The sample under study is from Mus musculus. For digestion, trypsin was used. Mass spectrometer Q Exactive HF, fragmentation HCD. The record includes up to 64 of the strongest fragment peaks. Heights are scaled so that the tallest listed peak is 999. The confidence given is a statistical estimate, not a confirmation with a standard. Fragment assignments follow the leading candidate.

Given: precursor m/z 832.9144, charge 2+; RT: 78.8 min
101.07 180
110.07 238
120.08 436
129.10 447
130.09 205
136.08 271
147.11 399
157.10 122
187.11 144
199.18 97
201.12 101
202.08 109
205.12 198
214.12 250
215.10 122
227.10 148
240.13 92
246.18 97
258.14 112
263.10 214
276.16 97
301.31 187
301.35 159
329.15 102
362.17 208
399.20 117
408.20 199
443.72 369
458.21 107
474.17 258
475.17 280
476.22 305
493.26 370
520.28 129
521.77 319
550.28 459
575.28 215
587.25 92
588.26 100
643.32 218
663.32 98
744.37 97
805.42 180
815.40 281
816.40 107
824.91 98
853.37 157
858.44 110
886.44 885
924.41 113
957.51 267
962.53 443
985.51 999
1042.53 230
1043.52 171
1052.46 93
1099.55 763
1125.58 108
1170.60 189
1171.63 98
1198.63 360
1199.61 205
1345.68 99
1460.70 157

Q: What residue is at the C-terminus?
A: The residue is serine (S).

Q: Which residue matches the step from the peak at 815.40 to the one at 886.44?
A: Gap: 71.04 | Match: alanine (A) | Residue mass: 71.04

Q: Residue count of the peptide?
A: Residues: 18.

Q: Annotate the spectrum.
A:
  120.08 imm. F
  129.10 int(GV-CO)
  157.10 int(GV)
  187.11 y(2)-H2O
  205.12 y(2)
  214.12 int(GGV)
  215.10 int(VD)
  263.10 int(FD)
  329.15 int(GGVD)
  362.17 int(VFD)
  399.20 b(9)-H2O++
  408.20 b(9)++
  443.72 b(10)++
  493.26 b(11)++
  521.77 b(12)++
  550.28 b(13)++
  643.32 b(7)
  744.37 b(8)
  815.40 b(9)
  858.44 a(10)
  886.44 b(10)
  957.51 a(11)
  985.51 b(11)
  1042.53 b(12)
  1099.55 b(13)
  1198.63 b(14)
  1345.68 b(15)
  1460.70 b(16)

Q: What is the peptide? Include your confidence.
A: RGTGGVDTAAVGGVFDVS - 99%

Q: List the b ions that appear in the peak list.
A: b7, b8, b9, b10, b11, b12, b13, b14, b15 and b16.

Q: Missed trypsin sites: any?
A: The number of missed sites is 1: after R1.